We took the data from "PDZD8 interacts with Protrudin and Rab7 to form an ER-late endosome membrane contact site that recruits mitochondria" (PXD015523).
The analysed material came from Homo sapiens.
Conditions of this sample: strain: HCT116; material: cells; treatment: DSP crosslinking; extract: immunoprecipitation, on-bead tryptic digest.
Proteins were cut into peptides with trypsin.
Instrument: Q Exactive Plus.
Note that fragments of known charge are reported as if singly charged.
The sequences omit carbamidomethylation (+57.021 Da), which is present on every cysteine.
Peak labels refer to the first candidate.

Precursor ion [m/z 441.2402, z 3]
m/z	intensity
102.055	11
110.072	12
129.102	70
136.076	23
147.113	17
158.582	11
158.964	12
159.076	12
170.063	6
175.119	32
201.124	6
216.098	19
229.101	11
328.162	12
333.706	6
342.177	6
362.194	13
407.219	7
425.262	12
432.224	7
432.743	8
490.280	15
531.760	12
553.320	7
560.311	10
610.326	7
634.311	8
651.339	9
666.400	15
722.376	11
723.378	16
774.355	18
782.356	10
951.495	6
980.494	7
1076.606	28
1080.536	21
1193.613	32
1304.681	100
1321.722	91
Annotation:
175.12 y_1 +R
560.31 y_4 +EQK
723.38 y_5 +Y
362.19 y_5(2+)
951.50 y_7 +VE
1080.54 y_8 +E
1193.61 y_9 +L
531.76 y_8-H2O(2+)
102.06 Imm-E
136.08 Imm-Y
Suggested sequence: KLEVEYEQKR
Estimated probability: 0.99
Could also be: none
Modifications: none
Monoisotopic mass: 1320.7038 Da
Bonds covered: 6 of 9
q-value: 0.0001
From protein: WW domain-binding protein 11 (WBP11, Q9Y2W2)
Protein's organism: Homo sapiens
Neutral mass: 1320.699 Da
Order not shown by the fragments: V4-E5, E7-K9